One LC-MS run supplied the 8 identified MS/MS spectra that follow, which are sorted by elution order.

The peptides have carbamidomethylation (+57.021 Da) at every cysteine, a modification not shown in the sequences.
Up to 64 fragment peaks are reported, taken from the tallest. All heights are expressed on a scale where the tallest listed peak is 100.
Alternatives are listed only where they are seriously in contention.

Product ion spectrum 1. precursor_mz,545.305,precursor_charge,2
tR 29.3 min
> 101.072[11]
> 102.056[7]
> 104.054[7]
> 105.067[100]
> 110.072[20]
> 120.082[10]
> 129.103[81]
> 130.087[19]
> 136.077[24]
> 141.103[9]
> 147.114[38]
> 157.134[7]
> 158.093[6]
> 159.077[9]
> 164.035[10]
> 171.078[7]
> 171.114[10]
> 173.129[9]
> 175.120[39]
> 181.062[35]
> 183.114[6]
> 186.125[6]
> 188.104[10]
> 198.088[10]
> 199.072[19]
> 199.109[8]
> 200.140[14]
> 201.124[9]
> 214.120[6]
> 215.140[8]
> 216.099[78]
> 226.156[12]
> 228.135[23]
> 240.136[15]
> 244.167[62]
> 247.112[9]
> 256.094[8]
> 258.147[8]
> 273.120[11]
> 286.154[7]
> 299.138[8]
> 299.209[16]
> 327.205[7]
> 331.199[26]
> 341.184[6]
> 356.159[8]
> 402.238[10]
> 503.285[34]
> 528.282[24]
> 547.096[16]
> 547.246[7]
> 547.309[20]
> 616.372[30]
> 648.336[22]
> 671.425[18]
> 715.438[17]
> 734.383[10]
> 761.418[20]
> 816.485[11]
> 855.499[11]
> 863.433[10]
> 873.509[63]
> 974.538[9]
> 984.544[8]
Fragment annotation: {"y1 +K": 147.114, "y2 +P": 244.167, "y3 +S": 331.199, "y4 +A": 402.238, "y5 +T": 503.285, "y6 +I": 616.372, "y7 +V": 715.438, "y8 +T": 816.485, "y9 +G": 873.509, "b2 +SQ": 216.099, "b3 +G": 273.120, "y1-H2O": 129.103, "y1-NH3": 130.087, "y2-H2O": 226.156, "y9-H2O": 855.499, "y10-NH3": 984.544, "b2-H2O": 198.088, "b2-NH3": 199.072, "b3-NH3": 256.094, "b4-H2O": 356.159, "a2": 188.104, "int(GTV-H2O)": 240.136, "int(GTV)": 258.147, "imm. Q": 101.072}
Sequence: SQGTVITASPK isolated at M+1
Chance of being right: 99%
Backbone bonds with an ion: 9 of 10
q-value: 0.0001
Precursor neutral mass: 1088.595 Da (M+1 peak)

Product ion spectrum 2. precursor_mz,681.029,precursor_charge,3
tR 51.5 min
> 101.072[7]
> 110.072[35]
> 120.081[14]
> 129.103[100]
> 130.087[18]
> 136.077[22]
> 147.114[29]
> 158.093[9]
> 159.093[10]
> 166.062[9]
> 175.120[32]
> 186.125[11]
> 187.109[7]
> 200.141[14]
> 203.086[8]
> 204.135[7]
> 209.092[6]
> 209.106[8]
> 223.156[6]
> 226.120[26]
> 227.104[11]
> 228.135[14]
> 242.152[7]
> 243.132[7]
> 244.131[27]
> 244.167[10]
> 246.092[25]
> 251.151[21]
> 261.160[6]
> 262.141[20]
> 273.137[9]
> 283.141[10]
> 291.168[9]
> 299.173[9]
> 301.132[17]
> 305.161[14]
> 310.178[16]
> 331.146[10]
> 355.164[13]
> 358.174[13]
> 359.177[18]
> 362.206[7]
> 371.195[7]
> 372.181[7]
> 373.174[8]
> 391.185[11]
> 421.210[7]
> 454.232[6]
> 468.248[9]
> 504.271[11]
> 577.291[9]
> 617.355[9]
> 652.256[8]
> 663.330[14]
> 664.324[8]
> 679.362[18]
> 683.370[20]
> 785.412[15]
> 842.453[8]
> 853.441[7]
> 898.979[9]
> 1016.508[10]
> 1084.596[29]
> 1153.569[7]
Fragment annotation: {"y1 +K": 147.114, "y2 +D": 262.141, "y3 +E": 391.185, "y4 +I": 504.271, "y5 +I": 617.355, "y9": 1084.596, "y14++": 785.412, "y16++ +NI": 898.979, "b2 +DK": 244.131, "b3 +N": 358.174, "y1-H2O": 129.103, "y1-NH3": 130.087, "y3-H2O": 373.174, "y12-H2O++": 683.370, "b2-H2O": 226.120, "b2-NH3": 227.104, "b4-NH3": 454.232, "int(PEQ)": 355.164, "int(EQI)": 371.195, "int(PEQI)": 468.248, "imm. Q": 101.072}
Sequence: DKNIGENGKPEQIIIEDK isolated at M+1
Chance of being right: 98%
Backbone bonds with an ion: 9 of 17
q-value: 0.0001
Precursor neutral mass: 2040.065 Da (M+1 peak)

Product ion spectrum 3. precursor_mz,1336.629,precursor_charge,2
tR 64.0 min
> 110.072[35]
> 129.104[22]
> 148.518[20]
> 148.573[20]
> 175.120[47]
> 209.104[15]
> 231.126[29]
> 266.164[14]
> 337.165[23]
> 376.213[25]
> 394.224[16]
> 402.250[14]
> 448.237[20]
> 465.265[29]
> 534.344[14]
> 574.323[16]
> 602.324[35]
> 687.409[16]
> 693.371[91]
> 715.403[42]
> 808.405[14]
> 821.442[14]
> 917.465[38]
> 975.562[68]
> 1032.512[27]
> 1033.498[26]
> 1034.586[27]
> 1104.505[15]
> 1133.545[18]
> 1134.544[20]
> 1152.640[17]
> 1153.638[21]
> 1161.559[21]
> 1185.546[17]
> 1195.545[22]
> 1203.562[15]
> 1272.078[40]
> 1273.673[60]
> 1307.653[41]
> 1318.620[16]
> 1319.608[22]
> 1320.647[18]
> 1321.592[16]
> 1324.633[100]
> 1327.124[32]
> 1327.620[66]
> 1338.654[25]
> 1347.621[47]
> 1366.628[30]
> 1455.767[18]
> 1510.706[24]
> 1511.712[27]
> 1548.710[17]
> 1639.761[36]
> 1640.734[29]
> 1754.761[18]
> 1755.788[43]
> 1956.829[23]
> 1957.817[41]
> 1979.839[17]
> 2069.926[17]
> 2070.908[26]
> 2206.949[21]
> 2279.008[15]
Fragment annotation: {"y1 +R": 175.120, "y3 +NI": 402.250, "y5 +YQ": 693.371, "y6 +D": 808.405, "y10": 1324.633, "y11 +W": 1510.706, "y12 +E": 1639.761, "y13 +D": 1754.761, "y15 +SD": 1956.829, "y16 +L": 2069.926, "y17 +H": 2206.949, "y19++ +QA": 1203.562, "y20++ +H": 1272.078, "b2 +KH": 266.164, "b3 +Q": 394.224, "b4 +A": 465.265, "b5 +H": 602.324, "b6 +L": 715.403, "b8 +SD": 917.465, "b9 +D": 1032.512, "b11 +EW": 1347.621, "b3-H2O": 376.213, "b4-NH3": 448.237, "a5": 574.323, "a6": 687.409, "prec-H2O++": 1327.124, "prec-NH3++": 1327.620, "int(AH)": 209.104, "int(HQA)": 337.165, "imm. H": 110.072, "y11 13C": 1511.712, "y15 13C": 1957.817}
Sequence: KHQAHLSDDEWPQQYDYQNIR isolated at M+1
Chance of being right: 99%
Backbone bonds with an ion: 14 of 20
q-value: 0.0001
Precursor neutral mass: 2671.243 Da (M+1 peak)

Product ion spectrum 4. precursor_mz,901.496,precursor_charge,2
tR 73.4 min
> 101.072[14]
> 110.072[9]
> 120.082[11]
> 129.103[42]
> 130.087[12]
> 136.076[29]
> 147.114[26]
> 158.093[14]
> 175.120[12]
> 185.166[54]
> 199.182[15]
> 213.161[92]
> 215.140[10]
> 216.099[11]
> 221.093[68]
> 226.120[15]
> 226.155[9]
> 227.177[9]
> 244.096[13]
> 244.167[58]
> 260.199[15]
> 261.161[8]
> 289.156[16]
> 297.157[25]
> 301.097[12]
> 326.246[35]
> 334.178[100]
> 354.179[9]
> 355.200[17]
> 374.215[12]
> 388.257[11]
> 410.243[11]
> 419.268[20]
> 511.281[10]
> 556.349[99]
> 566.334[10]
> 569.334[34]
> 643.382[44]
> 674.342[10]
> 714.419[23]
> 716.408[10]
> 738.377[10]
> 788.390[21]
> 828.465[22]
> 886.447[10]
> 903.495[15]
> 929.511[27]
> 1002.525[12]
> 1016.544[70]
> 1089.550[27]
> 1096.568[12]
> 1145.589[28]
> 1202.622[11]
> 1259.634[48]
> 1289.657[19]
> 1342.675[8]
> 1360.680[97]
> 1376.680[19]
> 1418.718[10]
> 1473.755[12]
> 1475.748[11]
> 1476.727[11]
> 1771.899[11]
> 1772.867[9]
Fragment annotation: {"y1 +K": 147.114, "y2 +P": 244.167, "y5 +PVE": 569.334, "y6 +F": 716.408, "y10": 1202.622, "y11 +S": 1289.657, "y12 +S": 1376.680, "y13 +V": 1475.748, "y13++": 738.377, "b2 +VI": 213.161, "b3 +I": 326.246, "y1-H2O": 129.103, "y1-NH3": 130.087, "y2-H2O": 226.155, "y3-H2O": 355.200, "a2": 185.166, "imm. F": 120.082}
Sequence: VIIVSSDNEKFPVEPK isolated at M+1
Chance of being right: 99%
Backbone bonds with an ion: 9 of 15
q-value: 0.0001
Precursor neutral mass: 1800.977 Da (M+1 peak)

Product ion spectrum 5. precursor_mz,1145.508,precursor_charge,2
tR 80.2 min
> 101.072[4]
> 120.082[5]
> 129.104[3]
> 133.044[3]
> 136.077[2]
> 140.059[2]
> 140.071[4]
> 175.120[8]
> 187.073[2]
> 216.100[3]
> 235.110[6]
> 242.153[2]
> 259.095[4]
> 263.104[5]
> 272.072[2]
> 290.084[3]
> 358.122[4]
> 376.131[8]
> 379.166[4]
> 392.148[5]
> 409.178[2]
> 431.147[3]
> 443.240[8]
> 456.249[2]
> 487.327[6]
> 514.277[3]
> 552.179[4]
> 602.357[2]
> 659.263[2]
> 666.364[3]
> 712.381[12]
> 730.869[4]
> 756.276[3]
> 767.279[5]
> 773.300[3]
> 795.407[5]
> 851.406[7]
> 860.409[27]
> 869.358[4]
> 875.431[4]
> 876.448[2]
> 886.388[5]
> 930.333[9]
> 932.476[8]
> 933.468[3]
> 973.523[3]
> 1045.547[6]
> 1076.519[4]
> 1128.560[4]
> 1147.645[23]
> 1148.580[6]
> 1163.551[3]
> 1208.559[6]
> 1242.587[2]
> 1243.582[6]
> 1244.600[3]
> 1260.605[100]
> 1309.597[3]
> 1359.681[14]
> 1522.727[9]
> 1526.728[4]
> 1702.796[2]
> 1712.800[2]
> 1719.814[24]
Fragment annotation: {"y1 +R": 175.120, "y4 +GPN": 443.240, "y5 +A": 514.277, "y7 +PT": 712.381, "y8 +Y": 875.431, "y11 +GGS": 1076.519, "y12 +S": 1163.551, "y13 +P": 1260.605, "y14 +V": 1359.681, "y15 +Y": 1522.727, "b2 +DF": 263.104, "b3 +E": 392.148, "b4 +C": 552.179, "b6 +SQ": 767.279, "b7 +Y": 930.333, "y13-H2O": 1242.587, "y13-NH3": 1243.582, "y17-H2O": 1719.814, "y17-H2O++": 860.409, "a2": 235.110, "int(SQ)": 216.100, "int(EC-H2O)": 272.072, "int(EC)": 290.084, "int(CSQ-H2O)": 358.122, "int(CSQ)": 376.131, "int(SQY)": 379.166, "imm. Q": 101.072, "imm. F": 120.082, "imm. C(cam)": 133.044, "imm. Y": 136.077}
Sequence: DFECSQYVPSGGSYPTAGPNR isolated at M+1
Chance of being right: 99%
Backbone bonds with an ion: 13 of 20
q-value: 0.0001
Precursor neutral mass: 2289.001 Da (M+1 peak)

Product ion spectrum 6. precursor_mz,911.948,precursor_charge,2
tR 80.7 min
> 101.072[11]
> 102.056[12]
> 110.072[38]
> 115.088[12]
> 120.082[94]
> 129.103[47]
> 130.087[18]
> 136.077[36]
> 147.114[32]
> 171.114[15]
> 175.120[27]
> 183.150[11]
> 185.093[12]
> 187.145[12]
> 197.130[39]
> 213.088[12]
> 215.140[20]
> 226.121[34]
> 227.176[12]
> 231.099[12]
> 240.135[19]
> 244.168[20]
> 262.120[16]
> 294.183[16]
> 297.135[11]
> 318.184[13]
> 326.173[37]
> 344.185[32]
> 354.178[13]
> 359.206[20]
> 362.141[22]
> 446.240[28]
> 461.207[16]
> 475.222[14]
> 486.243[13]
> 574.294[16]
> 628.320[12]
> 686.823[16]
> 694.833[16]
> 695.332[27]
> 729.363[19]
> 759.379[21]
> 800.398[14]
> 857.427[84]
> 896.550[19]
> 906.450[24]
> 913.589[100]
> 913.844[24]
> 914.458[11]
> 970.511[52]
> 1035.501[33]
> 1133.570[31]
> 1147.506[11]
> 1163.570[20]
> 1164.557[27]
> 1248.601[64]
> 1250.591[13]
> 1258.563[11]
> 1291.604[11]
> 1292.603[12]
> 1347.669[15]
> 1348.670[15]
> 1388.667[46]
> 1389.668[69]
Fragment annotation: {"y1 +R": 175.120, "y4 +SHS": 486.243, "y6 +AA": 628.320, "y7 +T": 729.363, "y8 +A": 800.398, "y9 +G": 857.427, "y10 +I": 970.511, "y11 +Y": 1133.570, "y12 +D": 1248.601, "y13 +V": 1347.669, "b2 +IT": 215.140, "b3 +E": 344.185, "b4 +M": 475.222, "b5 +V": 574.294, "b2-H2O": 197.130, "b3-H2O": 326.173, "a2": 187.145, "int(TEM)": 362.141, "int(TEMV)": 461.207, "imm. E": 102.056, "imm. H": 110.072, "imm. Y": 136.077, "y13 13C": 1348.670}
Sequence: ITEMVDYIGATAASHSR isolated at M+1
Chance of being right: 99%
Backbone bonds with an ion: 12 of 16
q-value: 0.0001
Precursor neutral mass: 1821.881 Da (M+1 peak)

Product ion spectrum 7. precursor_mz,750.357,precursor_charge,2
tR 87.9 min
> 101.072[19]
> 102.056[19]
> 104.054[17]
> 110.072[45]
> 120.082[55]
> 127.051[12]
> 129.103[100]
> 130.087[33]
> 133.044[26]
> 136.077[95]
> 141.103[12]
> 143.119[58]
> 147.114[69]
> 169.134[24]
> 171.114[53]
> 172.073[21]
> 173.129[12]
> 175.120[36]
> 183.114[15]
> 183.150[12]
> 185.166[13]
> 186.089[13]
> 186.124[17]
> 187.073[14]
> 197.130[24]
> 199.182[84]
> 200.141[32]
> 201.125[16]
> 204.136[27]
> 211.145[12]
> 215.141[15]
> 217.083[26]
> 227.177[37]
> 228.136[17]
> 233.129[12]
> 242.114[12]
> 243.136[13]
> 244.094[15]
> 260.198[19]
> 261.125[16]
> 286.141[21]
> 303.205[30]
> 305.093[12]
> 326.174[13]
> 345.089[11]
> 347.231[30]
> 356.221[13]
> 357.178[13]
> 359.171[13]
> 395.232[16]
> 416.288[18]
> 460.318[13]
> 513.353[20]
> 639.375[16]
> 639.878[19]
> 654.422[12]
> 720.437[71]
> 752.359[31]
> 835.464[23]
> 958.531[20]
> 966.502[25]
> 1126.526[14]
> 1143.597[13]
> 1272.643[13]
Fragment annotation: {"y1 +K": 147.114, "y2 +L": 260.198, "y3 +S": 347.231, "y4 +L": 460.318, "y6 +PY": 720.437, "y7 +D": 835.464, "y8 +M": 966.502, "y9 +C": 1126.526, "b2 +VA": 171.114, "b3 +D": 286.141, "y1-H2O": 129.103, "y1-NH3": 130.087, "a2": 143.119, "imm. M": 104.054, "imm. C(cam)": 133.044, "imm. Y": 136.077}
Sequence: VADSCMDPYLSLK isolated at M+1
Chance of being right: 99%
Backbone bonds with an ion: 10 of 12
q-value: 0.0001
Precursor neutral mass: 1498.699 Da (M+1 peak)

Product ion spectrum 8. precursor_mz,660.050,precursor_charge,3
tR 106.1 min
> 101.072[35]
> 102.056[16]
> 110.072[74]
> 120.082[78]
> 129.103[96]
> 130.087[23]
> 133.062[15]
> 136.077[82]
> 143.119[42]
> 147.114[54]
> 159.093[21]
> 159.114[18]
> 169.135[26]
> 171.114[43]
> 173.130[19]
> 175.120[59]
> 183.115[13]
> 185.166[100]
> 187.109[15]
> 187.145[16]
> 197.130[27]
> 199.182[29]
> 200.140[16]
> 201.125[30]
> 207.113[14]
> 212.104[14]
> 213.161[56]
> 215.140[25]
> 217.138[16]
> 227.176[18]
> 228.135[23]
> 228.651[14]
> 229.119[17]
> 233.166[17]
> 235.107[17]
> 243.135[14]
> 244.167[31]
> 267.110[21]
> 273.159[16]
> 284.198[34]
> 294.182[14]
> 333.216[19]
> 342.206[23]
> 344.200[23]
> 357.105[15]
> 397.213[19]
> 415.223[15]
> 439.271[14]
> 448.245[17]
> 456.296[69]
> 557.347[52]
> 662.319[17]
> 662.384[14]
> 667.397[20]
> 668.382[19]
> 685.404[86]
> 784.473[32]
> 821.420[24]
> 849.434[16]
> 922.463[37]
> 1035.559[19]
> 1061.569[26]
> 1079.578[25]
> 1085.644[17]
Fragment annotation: {"y1 +R": 175.120, "y4 +PAL": 456.296, "y4++": 228.651, "y5 +T": 557.347, "y6 +Q": 685.404, "y7 +V": 784.473, "y10 +STL": 1085.644, "b2 +LV": 213.161, "b3 +E": 342.206, "b10": 1079.578, "y4-NH3": 439.271, "y6-H2O": 667.397, "y6-NH3": 668.382, "b10-H2O": 1061.569, "a2": 185.166, "int(LLG)": 284.198, "imm. Q": 101.072, "imm. E": 102.056, "imm. H": 110.072}
Sequence: LVELLGHESTLVQTPALR isolated at M+2
Chance of being right: 99%
Backbone bonds with an ion: 9 of 17
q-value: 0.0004
Precursor neutral mass: 1977.128 Da (M+2 peak)

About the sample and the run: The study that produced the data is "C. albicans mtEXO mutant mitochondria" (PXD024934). Organism: Candida albicans. The sample: material: isolated mitochondria; extract: FASP trypsin digest. Digestion was done with trypsin. These are HCD spectra acquired on LTQ Orbitrap Elite.